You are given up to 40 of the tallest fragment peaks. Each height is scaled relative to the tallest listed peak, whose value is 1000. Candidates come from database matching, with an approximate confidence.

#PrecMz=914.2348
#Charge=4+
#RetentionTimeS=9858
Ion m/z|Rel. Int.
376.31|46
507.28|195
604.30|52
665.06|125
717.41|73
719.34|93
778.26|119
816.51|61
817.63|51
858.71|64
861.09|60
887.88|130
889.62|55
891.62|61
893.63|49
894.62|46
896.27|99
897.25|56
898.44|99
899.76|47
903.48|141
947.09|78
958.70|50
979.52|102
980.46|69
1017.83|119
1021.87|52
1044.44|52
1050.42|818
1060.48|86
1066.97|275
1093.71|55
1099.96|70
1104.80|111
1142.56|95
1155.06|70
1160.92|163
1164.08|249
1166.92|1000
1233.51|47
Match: (tmt)-NIFLVAATLRPETMFGQTNC(cam)WVRPDMK(tmt)
Conf.: high
Modifications: a TMT 6/10/11-plex tag on the N-terminus, carbamidomethylation on C20 and a TMT 6/10/11-plex tag on K27
Formula: C158[13C]8H263N41[15N]2O43S3
Calculated mass: 3652.9086 Da
Bond coverage: 9 of 26
Source protein: Leucine--tRNA ligase, cytoplasmic (LARS1, Q9P2J5)
Taxon: Homo sapiens
Precursor neutral mass: 3652.910 Da
Fragment assignments:
mz,ion
376.31,y1
507.28,y2
665.06,b10++
717.41,b4
719.34,y4
778.26,b12++
816.51,b5
861.09,y12++
1017.83,y24+++
1050.42,y15++
1060.48,b17++ or y25-H2O+++
1142.56,y7-H2O

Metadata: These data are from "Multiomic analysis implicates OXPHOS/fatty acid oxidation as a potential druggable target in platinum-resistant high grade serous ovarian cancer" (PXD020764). Sampled organism(s): Homo sapiens. Sample details: material: cells; health: high grade serous ovarian cancer; extract: acetyl-lysine peptide enrichment (acetylome); multiplexed conditions: cell line pairs (platinum-sensitive and resistant), carboplatin 8 h, 24 h or vehicle, plus bridge channel. Proteins were subjected to digestion with trypsin. Run on Orbitrap Fusion, fragmented with CID. Expect fragment mass errors of up to 0.5 m/z.